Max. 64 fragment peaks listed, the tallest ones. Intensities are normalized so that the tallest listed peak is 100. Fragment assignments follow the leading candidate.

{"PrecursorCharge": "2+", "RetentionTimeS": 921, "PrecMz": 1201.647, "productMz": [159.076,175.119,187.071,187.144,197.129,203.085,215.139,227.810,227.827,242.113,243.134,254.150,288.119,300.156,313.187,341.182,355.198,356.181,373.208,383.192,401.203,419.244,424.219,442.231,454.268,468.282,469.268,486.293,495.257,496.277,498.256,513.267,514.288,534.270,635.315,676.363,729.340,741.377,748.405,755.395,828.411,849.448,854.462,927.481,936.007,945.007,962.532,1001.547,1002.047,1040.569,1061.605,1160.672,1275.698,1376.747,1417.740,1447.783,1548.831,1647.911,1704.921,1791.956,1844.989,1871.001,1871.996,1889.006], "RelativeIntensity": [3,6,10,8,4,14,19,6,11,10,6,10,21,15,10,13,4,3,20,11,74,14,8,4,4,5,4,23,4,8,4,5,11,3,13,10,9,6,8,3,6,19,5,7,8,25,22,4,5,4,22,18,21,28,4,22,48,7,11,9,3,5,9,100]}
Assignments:
- internal TG, 159.08
- y1, 175.12
- internal GE, 187.07
- a2, 187.14
- b2-18, 197.13
- b2, 215.14
- internal PSG, 242.11
- internal EI, 243.13
- b3-18, 254.15
- internal TGE, 288.12
- internal GEI, 300.16
- internal PSGV, 341.18
- internal IPSG, 355.20
- a4, 373.21
- b4-18, 383.19
- b4, 401.20
- y3, 419.24
- internal PSGVT, 442.23
- a5, 486.29
- b5-18, 496.28
- internal PSGVTA, 513.27
- b5, 514.29
- y4, 534.27
- y5, 635.32
- y6, 748.41
- b8, 755.40
- y7, 849.45
- b9, 854.46
- y18-18^2, 936.01
- y18^2, 945.01
- y8, 962.53
- y19^2, 1001.55
- y19^2 13C, 1002.05
- y9, 1061.61
- y10, 1160.67
- y11, 1275.70
- y12, 1376.75
- y13, 1447.78
- y14, 1548.83
- y15, 1647.91
- y16, 1704.92
- y17, 1791.96
- y18-18, 1871.00
- y18-18 13C, 1872.00
- y18, 1889.01
Match: LTGEIPSGVTATDVVLTITDMLR
Probability correct: 0.99
PTMs: none
Calculated monoisotopic mass: 2401.2774 Da
Bond coverage: 19 of 22
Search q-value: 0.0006
Neutral mass: 2401.279 Da
Residues the ladder does not order: L1-T2, G3-E4, M21-L22

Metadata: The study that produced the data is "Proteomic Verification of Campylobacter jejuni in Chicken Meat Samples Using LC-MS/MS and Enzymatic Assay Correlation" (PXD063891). Recorded for this sample: material: bacterial colonies isolated from retail chicken meat; medium: selective agar, microaerobic, 37 °C; extract: whole-cell lysate, in-gel trypsin digest. The peptides come from proteins digested with trypsin. Note that the instrument was Orbitrap Exploris 240.